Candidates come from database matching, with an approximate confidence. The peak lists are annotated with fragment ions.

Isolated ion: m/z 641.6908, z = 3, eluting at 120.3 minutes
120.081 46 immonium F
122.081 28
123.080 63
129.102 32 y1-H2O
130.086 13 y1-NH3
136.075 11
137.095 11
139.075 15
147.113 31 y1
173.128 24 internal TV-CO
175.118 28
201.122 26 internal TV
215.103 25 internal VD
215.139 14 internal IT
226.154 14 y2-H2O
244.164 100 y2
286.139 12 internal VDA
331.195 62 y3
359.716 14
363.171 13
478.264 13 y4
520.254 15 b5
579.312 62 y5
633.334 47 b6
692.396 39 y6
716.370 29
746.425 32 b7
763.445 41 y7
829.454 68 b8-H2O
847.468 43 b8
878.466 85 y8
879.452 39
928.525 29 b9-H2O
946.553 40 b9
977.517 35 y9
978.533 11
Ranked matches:
* LGPHDLITVVDAITFSPK, 0.99
Modifications: none; Mass error: -0.4 ppm; Share of listed intensity explained: 78%; Bonds covered: 13 of 17; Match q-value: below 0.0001

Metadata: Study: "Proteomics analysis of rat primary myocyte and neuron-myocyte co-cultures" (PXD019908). Taxonomy: Rattus norvegicus. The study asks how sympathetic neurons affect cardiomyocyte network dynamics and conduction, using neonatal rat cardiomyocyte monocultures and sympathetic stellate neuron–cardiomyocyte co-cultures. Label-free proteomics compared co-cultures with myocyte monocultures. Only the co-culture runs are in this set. The protease used was trypsin. Spectrometer: Q Exactive.